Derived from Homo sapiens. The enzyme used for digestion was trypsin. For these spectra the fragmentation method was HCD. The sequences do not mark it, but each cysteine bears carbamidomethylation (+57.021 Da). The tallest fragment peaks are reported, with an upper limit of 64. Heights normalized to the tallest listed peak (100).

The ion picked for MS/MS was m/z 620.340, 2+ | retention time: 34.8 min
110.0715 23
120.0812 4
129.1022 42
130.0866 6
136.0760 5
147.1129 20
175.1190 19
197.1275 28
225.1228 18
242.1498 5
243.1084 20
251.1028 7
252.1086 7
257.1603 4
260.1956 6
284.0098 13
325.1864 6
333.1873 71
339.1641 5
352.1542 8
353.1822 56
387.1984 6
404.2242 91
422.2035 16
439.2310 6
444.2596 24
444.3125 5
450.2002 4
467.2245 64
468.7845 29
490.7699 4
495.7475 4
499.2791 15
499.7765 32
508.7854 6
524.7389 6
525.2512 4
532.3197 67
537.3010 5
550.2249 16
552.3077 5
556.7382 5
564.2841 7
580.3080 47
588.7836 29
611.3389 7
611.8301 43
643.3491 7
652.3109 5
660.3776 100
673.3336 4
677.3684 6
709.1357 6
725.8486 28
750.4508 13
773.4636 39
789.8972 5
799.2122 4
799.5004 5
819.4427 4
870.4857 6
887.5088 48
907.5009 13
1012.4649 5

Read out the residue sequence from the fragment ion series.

Precursor m/z 620.340, charge 2+, neutral mass 1238.665 Da.

For the y series, read from the C-terminus and start from water plus a proton (19.018):
y1 175.1190: +156.1012 = R
y3 333.1873: +158.0683 = possibly A + S, or G + T
y4 404.2242: +71.0369 = A
y5 532.3197: +128.0955 = K
y6 660.3776: +128.0579 = Q
y7 773.4636: +113.0860 = L/I
y8 887.5088: +114.0452 = N
From the last y ion to the intact peptide (MH+): 352.16 = a stretch that the mass alone does not identify

b series | from N-terminus | start H+ (1.007):
b 225.1228: +224.1155 = a stretch that the mass alone does not identify
b 353.1822: +128.0594 = Q
b 467.2245: +114.0423 = N
b 580.3080: +113.0835 = L/I
b 907.5009: +327.1929 = a stretch that the mass alone does not identify
MH+ less water exceeds the last b ion by 314.16, corresponding to possibly K + W

Together the steps give <gap 224.1155>QNLQKA<gap 158.0683>R, with each open stretch written as its mass. L stands for leucine or isoleucine, which have the same mass.

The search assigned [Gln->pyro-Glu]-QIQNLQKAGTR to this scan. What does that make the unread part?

[Gln->pyro-Glu]-QI weighs 224.116, for the gap of 224.1155.
GT weighs 158.069, for the gap of 158.0683.
The whole peptide comes to 1238.673 Da, against 1238.665 measured.

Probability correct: 0.90
Ions assigned: 660.38 = y6, 404.22 = y4, 333.19 = y3, 532.32 = y5, 467.22 = b4, 353.18 = b3, 887.51 = y8, 580.31 = b5, 611.83 = prec-NH3 2+, 773.46 = y7, 499.78 = y9-NH3 2+, 197.13 = a2, 444.26 = y8 2+, 243.11 = internal QN, 175.12 = y1, 225.12 = b2, 499.28 = y9-H2O 2+, 907.50 = b8, 643.35 = y6-NH3, 611.34 = prec-H2O 2+, 870.49 = y8-NH3, 439.23 = a4, 325.19 = a3, 387.20 = y4-NH3, 242.15 = internal IQ, 257.16 = internal QK, 819.44 = b7-NH3, 450.20 = b4-NH3